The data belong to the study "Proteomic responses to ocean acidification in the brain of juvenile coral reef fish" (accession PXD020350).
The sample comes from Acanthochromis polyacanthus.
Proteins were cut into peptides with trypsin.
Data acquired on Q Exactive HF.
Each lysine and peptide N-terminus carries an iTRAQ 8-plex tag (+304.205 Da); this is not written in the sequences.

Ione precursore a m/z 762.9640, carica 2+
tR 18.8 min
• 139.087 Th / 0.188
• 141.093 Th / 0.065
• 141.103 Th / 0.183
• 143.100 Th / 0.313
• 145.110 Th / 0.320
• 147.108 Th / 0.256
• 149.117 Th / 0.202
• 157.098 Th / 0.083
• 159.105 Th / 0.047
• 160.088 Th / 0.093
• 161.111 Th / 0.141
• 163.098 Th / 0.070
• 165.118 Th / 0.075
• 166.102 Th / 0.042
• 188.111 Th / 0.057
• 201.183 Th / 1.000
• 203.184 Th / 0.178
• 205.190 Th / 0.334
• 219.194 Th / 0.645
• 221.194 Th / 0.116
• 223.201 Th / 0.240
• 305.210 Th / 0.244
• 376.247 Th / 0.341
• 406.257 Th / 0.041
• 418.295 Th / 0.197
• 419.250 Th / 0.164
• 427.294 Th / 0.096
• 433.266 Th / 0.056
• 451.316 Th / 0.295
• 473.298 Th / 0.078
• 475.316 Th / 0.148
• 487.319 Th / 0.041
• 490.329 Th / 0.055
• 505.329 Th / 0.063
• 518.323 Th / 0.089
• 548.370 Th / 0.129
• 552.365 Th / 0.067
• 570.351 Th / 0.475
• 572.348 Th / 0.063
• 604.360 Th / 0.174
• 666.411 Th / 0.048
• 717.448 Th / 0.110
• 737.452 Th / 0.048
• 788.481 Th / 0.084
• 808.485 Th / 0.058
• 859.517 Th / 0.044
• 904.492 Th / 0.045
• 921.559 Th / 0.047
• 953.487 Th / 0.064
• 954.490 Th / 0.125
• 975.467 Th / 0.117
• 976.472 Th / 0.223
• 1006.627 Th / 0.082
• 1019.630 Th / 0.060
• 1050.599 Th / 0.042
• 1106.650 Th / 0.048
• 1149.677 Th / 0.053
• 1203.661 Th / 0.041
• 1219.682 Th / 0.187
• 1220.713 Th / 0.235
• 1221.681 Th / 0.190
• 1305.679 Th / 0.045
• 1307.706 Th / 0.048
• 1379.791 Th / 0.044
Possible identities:
- AVELAANTK	99%
PTMs: only the fixed ones | Bonds covered: 8 of 8 | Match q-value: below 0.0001 | Source protein: Transketolase (A0A3Q1EX22) | Position in protein: 458-466 | Taxon: Acanthochromis polyacanthus | Order not fixed by the main ion series: none
Identified fragments:
• 139.087 Th / 0.188 [none]
• 141.093 Th / 0.065 [none]
• 141.103 Th / 0.183 [none]
• 143.100 Th / 0.313 [none]
• 145.110 Th / 0.320 [none]
• 147.108 Th / 0.256 [none]
• 149.117 Th / 0.202 [none]
• 157.098 Th / 0.083 [none]
• 159.105 Th / 0.047 [none]
• 160.088 Th / 0.093 [none]
• 161.111 Th / 0.141 [none]
• 163.098 Th / 0.070 [none]
• 165.118 Th / 0.075 [none]
• 166.102 Th / 0.042 [none]
• 188.111 Th / 0.057 [none]
• 201.183 Th / 1.000 [none]
• 203.184 Th / 0.178 [none]
• 205.190 Th / 0.334 [none]
• 219.194 Th / 0.645 [none]
• 221.194 Th / 0.116 [none]
• 223.201 Th / 0.240 [none]
• 305.210 Th / 0.244 [intact tag]
• 376.247 Th / 0.341 [b1]
• 406.257 Th / 0.041 [none]
• 418.295 Th / 0.197 [none]
• 419.250 Th / 0.164 [none]
• 427.294 Th / 0.096 [none]
• 433.266 Th / 0.056 [none]
• 451.316 Th / 0.295 [y1]
• 473.298 Th / 0.078 [none]
• 475.316 Th / 0.148 [b2]
• 487.319 Th / 0.041 [none]
• 490.329 Th / 0.055 [none]
• 505.329 Th / 0.063 [none]
• 518.323 Th / 0.089 [none]
• 548.370 Th / 0.129 [none]
• 552.365 Th / 0.067 [y2]
• 570.351 Th / 0.475 [none]
• 572.348 Th / 0.063 [none]
• 604.360 Th / 0.174 [b3]
• 666.411 Th / 0.048 [y3]
• 717.448 Th / 0.110 [b4]
• 737.452 Th / 0.048 [y4]
• 788.481 Th / 0.084 [b5]
• 808.485 Th / 0.058 [y5]
• 859.517 Th / 0.044 [b6]
• 904.492 Th / 0.045 [none]
• 921.559 Th / 0.047 [y6]
• 953.487 Th / 0.064 [none]
• 954.490 Th / 0.125 [none]
• 975.467 Th / 0.117 [none]
• 976.472 Th / 0.223 [none]
• 1006.627 Th / 0.082 [none]
• 1019.630 Th / 0.060 [none]
• 1050.599 Th / 0.042 [y7]
• 1106.650 Th / 0.048 [none]
• 1149.677 Th / 0.053 [y8]
• 1203.661 Th / 0.041 [none]
• 1219.682 Th / 0.187 [none]
• 1220.713 Th / 0.235 [none]
• 1221.681 Th / 0.190 [none]
• 1305.679 Th / 0.045 [none]
• 1307.706 Th / 0.048 [none]
• 1379.791 Th / 0.044 [none]